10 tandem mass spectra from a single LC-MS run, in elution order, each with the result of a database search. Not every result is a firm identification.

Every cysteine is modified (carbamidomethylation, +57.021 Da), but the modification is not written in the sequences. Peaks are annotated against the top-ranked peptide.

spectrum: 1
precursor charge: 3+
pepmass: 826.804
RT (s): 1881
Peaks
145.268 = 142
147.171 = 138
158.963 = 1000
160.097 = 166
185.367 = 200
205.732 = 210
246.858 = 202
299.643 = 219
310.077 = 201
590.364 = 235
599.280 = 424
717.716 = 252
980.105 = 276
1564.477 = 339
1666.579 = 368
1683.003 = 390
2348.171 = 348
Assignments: nothing assigned
Candidates: unassigned

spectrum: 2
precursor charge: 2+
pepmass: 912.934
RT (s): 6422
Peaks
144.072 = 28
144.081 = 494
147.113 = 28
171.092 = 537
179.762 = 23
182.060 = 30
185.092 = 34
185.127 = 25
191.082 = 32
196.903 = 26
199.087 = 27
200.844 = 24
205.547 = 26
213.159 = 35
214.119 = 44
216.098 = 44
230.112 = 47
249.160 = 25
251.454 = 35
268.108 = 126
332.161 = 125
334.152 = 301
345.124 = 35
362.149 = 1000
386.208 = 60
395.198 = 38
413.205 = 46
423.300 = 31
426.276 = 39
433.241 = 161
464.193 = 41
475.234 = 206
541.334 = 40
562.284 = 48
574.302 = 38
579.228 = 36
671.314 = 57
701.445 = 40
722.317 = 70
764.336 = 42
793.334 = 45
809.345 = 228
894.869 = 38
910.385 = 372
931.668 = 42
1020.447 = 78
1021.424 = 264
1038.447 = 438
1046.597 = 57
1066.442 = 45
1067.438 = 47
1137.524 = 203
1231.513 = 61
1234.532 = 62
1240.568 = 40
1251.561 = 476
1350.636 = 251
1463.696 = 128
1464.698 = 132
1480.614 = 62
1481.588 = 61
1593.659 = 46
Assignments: 147.11: y1 +K, 464.19: y4 +DSD, 1038.45: y9, 1137.52: y10 +V, 1251.56: y11 +N, 1350.64: y12 +V, 230.11: b2 +TQ, 1020.45: y9-18, 1021.42: y9-17, 1234.53: y11-17
Candidates:
- TQTSGVNVSSLTWDSDK (80%)

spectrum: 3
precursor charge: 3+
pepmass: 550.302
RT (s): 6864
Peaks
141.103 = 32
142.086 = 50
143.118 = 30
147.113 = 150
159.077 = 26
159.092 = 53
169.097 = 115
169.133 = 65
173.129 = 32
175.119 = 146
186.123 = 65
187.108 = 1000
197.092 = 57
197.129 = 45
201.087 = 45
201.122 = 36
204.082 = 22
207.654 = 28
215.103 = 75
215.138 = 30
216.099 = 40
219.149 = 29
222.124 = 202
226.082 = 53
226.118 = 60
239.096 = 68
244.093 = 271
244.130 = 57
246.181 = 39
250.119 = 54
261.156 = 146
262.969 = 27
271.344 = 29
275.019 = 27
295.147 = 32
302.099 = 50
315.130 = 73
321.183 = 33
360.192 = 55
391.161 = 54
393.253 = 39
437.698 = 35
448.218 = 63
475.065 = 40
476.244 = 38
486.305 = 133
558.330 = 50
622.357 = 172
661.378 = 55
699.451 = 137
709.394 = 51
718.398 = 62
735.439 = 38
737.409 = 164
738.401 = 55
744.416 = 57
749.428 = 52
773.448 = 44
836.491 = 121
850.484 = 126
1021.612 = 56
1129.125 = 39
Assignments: nothing assigned
Candidates: unidentified

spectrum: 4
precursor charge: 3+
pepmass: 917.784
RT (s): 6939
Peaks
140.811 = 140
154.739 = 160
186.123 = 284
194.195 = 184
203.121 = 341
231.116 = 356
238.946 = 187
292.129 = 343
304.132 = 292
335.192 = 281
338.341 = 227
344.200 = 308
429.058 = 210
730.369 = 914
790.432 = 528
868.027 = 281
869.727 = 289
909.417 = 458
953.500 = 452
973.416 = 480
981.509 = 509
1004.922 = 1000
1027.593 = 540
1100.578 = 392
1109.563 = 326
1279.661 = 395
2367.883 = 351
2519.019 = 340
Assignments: nothing assigned
Candidates: none found

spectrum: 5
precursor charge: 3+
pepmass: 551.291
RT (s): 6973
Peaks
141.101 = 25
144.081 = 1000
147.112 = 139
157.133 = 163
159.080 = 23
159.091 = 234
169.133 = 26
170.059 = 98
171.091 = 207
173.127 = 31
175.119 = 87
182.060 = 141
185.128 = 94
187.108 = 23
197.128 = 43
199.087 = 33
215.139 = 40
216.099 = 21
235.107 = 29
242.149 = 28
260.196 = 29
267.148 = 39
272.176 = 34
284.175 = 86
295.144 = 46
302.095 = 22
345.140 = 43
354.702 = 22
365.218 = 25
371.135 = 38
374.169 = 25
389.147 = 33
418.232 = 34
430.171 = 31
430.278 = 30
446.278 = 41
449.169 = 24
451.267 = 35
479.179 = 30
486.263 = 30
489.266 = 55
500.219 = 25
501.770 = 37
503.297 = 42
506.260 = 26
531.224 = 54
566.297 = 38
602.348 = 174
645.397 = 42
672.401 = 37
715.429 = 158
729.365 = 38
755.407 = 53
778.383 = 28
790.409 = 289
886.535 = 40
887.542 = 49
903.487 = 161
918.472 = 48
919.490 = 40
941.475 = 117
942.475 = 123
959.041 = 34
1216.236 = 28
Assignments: nothing assigned
Candidates: unidentified

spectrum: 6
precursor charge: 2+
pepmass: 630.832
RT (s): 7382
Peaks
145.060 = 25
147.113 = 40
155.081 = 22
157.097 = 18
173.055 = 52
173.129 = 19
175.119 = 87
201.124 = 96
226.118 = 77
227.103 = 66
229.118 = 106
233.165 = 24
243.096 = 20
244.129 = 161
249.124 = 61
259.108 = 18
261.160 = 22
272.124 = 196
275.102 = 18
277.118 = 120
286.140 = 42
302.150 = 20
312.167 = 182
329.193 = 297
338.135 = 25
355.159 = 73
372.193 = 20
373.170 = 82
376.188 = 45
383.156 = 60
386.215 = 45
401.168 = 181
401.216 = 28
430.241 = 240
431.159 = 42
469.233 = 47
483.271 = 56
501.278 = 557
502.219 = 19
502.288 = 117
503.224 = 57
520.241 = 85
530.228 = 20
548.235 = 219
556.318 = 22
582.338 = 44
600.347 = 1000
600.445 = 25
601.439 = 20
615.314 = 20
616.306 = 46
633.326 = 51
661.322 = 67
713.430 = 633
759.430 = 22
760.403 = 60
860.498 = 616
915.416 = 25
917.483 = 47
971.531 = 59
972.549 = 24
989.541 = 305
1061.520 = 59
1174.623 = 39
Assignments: nothing assigned
Candidates: not identified

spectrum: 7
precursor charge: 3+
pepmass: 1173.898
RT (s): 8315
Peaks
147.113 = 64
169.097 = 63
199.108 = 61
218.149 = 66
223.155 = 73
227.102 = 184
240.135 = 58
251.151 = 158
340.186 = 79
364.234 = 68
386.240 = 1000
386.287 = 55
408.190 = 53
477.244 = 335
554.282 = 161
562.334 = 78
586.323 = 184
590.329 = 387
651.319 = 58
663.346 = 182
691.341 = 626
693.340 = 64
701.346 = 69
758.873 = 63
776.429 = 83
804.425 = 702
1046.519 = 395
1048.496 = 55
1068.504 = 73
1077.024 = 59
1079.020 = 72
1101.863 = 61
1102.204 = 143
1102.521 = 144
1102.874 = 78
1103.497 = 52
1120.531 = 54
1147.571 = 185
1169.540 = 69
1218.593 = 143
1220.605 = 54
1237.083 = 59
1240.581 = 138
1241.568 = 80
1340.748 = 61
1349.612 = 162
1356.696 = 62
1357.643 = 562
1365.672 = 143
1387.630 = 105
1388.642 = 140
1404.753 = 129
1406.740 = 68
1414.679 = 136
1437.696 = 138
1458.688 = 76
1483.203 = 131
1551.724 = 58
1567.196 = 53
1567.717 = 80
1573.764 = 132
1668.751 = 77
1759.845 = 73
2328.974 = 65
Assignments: nothing assigned
Candidates: not identified

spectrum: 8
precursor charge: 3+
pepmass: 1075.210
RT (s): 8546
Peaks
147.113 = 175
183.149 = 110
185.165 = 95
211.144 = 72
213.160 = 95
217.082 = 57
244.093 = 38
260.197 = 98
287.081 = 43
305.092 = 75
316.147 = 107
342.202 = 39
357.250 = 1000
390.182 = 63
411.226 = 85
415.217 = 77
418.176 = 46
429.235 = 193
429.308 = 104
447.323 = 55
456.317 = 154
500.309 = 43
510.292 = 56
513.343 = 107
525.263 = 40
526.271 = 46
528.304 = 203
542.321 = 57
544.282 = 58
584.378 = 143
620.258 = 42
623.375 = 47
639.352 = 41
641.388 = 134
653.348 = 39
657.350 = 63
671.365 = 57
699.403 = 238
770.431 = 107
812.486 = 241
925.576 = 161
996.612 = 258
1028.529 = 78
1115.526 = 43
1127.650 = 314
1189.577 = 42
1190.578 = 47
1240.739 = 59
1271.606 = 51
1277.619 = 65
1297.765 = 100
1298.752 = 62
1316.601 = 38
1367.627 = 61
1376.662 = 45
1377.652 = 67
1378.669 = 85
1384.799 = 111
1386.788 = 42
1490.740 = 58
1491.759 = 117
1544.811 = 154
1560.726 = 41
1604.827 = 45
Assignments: nothing assigned
Candidates: no peptide assigned

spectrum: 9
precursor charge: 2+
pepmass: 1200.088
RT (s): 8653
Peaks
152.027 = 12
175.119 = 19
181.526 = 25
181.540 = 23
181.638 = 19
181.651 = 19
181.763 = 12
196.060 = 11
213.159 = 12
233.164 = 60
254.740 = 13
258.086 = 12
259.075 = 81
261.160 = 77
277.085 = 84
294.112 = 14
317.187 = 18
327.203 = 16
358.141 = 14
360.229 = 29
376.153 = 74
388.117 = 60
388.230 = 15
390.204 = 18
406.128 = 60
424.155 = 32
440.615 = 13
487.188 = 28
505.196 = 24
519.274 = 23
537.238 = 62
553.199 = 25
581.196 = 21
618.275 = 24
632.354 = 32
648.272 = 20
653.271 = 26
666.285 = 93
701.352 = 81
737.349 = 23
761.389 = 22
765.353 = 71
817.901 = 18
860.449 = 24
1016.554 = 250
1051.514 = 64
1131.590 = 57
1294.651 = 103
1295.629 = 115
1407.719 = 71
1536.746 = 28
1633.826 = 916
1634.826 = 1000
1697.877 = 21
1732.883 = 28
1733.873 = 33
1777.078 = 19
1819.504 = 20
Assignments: nothing assigned
Candidates: no peptide assigned

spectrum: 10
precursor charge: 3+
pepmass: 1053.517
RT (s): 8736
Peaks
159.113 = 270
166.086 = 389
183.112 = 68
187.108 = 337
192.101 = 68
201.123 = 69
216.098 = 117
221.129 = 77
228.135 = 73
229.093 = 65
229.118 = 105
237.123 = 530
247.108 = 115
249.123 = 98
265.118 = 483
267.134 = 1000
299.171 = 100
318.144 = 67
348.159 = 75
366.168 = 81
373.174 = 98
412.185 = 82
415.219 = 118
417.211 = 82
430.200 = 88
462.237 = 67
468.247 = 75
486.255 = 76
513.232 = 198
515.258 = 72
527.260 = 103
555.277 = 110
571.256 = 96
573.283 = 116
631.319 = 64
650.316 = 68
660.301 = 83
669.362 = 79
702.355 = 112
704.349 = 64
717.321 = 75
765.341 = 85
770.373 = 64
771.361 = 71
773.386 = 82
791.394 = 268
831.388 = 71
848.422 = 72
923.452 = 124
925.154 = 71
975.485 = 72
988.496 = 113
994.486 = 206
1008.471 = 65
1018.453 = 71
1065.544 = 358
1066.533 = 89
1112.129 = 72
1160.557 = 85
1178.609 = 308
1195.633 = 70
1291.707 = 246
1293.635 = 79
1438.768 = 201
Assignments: 166.09: y1 +F, 267.13: y2 +T, 430.20: y3 +Y, 765.34: y6 +AYT, 187.11: b2 +SV, 415.22: b4 +ID, 486.26: b5 +A, 573.28: b6 +S, 791.39: b8 +FA, 848.42: b9 +G, 1293.64: b14, 249.12: y2-18, 412.19: y3-18, 513.23: y4-18, 468.25: b5-18, 555.28: b6-18, 702.36: b7-18, 773.39: b8-18, 159.11: a2, 201.12: internal ID-28, 216.10: internal SQ, 228.14: internal IN, 229.09: internal NN, 229.12: internal ID, 237.12: internal YT-28, 247.11: internal YT-18, 265.12: internal YT, 299.17: internal INA, 348.16: internal TYT-18, 366.17: internal TYT, 462.24: internal NLFS
Candidates:
- SVIDASFAGSTTGVINANNLFSQVAYTYTF (90%)
Bond coverage: 11 of 29
Protein match: Major outer membrane protein (Bd0427, Q6MQN4)

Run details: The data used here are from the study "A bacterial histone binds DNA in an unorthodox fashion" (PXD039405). The sample: organism: Bdellovibrio bacteriovorus; material: cells; extract: whole cell extract; method: Q Exactive, HCD, 120 min gradient. Proteolysis: trypsin. The spectra were recorded with HCD fragmentation.